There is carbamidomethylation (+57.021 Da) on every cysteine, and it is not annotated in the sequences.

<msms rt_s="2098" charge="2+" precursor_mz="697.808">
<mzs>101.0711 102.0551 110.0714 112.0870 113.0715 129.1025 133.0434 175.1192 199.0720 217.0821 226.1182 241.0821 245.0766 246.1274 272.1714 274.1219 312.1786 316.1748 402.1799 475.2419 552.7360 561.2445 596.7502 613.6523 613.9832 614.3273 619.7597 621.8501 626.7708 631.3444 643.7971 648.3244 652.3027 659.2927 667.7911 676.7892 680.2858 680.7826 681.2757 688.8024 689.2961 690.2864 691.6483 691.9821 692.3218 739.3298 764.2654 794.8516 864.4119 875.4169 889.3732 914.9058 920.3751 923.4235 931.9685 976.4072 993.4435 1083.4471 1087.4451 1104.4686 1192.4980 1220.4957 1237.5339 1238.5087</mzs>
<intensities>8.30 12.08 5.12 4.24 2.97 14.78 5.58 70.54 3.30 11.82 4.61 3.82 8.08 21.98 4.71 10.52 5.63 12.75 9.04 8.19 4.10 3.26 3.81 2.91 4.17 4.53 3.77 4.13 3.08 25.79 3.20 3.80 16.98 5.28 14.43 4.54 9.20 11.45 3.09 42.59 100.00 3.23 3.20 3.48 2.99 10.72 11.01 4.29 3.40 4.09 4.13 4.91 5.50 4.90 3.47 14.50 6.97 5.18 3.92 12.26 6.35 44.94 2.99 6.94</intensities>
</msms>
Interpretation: CLQSCDRYHR (99%)
Chemical formula: C55H87N21O18S2
Calculated mass: 1393.5979 Da
Intensity explained: 64%
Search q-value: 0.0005
Termini: one end was not made by the enzyme
Assignments:
* 175.1192 = y1
* 312.1786 = y2
* 475.2419 = y3
* 631.3444 = y4
* 993.4435 = y7
* 561.2445 = y8^2+
* 274.1219 = b2
* 402.1799 = b3
* 764.2654 = b6
* 920.3751 = b7
* 1083.4471 = b8
* 1220.4957 = b9
* 889.3732 = y6-NH3
* 976.4072 = y7-NH3
* 1104.4686 = y8-NH3
* 552.7360 = y8-NH3^2+
* 133.0434 = a1
* 246.1274 = a2
* 1192.4980 = a9
* 688.8024 = prec-H2O^2+
* 689.2961 = prec-NH3^2+
* 101.0711 = imm(Q)
* 110.0714 = imm(H)
* 112.0870 = imm(R-NH3)

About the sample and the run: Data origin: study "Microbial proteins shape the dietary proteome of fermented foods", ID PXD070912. The sample: material: tempeh; extract: SDS lysate, S-Trap tryptic peptides. Enzyme used for proteolysis: trypsin. Instrument used: Orbitrap Exploris 480. Fragmentation used: HCD.